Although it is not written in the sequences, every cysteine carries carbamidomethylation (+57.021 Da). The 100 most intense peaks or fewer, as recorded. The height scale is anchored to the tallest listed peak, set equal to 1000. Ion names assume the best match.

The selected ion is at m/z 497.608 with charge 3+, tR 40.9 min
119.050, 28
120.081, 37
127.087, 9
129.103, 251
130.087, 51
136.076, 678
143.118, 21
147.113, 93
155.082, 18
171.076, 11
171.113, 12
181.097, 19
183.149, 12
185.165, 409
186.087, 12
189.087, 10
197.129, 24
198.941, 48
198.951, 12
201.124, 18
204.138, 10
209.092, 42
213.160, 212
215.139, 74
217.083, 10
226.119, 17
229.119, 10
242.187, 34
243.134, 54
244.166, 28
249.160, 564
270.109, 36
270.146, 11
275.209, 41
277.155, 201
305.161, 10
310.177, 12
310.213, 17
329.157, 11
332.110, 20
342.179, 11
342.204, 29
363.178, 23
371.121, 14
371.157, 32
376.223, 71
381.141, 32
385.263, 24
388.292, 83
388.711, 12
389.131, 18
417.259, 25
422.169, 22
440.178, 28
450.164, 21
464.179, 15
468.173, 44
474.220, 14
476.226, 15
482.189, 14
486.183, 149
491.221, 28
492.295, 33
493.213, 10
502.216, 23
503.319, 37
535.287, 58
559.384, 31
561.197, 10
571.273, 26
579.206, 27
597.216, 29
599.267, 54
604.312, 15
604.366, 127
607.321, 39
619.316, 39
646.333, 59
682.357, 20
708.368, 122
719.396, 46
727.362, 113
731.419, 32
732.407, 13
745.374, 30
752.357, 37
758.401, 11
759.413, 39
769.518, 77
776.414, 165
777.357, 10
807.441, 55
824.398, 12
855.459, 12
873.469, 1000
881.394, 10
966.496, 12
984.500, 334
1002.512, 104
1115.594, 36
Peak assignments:
y1 +K	147.11
y2 +K	275.21
y3 +L	388.29
y4 +D	503.32
y5 +T	604.37
y6 +D	719.40
y7 +G	776.41
y7²⁺	388.71
y8 +P	873.47
y9 +E	1002.51
y10 +I	1115.59
b2 +YI	277.16
b3 +V	376.22
y1-H2O	129.10
y1-NH3	130.09
y7-H2O	758.40
y8-H2O	855.46
y9-H2O	984.50
a2	249.16
int. PG-CO	127.09
int. PG	155.08
int. IV-CO	185.17
int. DT-CO	189.09
int. DL-CO	201.12
int. IV	213.16
int. IE-CO	215.14
int. DT	217.08
int. DL	229.12
int. LK	242.19
int. IE	243.13
int. PGD	270.11
int. DTD	332.11
int. VIE	342.20
int. PGDT	371.16
int. GDTD	389.13
int. PGDTD	486.18
int. PGDTDL	599.27
imm(Y)	136.08
Assignment: YIVIEPGDTDLKK
Probability correct: 99%
Competing matches: none
PTMs: none; Explained intensity: 75%; Cleavages seen: 11 of 12
Probable co-eluting peptide: RGDFIGLISDNRK [z=3] - b3 329.16, y3 417.26, b4 476.23, y5 619.32, b6 646.33, b7 759.41

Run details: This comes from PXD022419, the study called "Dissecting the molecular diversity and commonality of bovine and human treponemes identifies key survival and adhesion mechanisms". Digestion enzyme: trypsin. Instrument for these spectra: Q Exactive.